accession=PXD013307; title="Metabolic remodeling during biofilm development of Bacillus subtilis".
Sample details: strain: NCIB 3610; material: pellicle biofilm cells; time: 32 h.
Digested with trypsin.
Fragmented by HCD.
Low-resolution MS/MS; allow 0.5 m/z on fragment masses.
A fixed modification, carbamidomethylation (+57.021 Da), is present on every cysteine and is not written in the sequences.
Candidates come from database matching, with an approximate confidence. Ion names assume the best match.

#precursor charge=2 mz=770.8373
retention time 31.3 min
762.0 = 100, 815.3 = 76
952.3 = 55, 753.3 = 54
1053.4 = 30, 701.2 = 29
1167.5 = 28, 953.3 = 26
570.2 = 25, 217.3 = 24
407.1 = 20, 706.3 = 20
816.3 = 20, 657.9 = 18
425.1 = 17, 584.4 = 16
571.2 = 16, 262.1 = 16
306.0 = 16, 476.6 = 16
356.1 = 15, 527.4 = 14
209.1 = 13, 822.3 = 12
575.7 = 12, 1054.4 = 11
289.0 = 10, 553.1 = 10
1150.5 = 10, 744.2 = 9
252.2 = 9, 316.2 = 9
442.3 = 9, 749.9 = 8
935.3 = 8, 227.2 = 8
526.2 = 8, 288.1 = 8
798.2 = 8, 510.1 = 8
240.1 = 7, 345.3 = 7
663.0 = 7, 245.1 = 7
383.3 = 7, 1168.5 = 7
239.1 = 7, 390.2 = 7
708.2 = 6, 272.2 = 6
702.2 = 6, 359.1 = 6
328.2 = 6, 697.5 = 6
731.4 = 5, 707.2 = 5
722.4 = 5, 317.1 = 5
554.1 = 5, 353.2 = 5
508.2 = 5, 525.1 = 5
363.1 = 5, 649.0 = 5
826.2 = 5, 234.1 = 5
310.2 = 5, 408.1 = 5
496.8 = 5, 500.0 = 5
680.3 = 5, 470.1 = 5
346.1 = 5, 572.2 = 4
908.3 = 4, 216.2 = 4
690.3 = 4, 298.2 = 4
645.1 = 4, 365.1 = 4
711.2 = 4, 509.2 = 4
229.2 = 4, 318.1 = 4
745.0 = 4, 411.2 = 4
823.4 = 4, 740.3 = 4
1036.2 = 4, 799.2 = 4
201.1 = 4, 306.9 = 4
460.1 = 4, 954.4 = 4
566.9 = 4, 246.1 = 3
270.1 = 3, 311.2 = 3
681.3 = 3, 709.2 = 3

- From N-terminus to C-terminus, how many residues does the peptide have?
  It contains 12 residues.

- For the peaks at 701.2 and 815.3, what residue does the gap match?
  The difference is 114.1, which corresponds to asparagine (N), residue mass 114.0.

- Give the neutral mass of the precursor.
  Take the m/z, subtract 1.00728, multiply what remains by 2, and you get 1539.660 Da.

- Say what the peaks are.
  209.1	b2-H2O
227.2	b2
288.1	y2-H2O
289.0	y2-NH3
306.0	y2
356.1	b3-H2O
407.1	y3
460.1	a4
470.1	b4-H2O
476.6	y7++
527.4	y8++
553.1	y4-NH3
570.2	y4
584.4	y9++
657.9	y10++
701.2	y5
702.2	y5 iso1
706.3	y11++
708.2	b6-H2O
762.0	precursor-H2O++
798.2	y6-NH3
799.2	y6-NH3 iso1
815.3	y6
816.3	y6 iso1
822.3	b7-H2O
935.3	y7-NH3
952.3	y7
1053.4	y8
1054.4	y8 iso1
1150.5	y9-NH3
1167.5	y9
1168.5	y9 iso1

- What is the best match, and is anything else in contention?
  EPFNTHNMYTMR (prob. 0.99)

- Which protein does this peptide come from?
  Oligopeptide transport ATP-binding protein AppF (appF, P42065), residues 123 to 134.

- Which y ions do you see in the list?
  y2, y3, y4, y5, y6, y7, y8, y9, y10 and y11.

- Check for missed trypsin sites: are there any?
  None.

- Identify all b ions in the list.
  b2.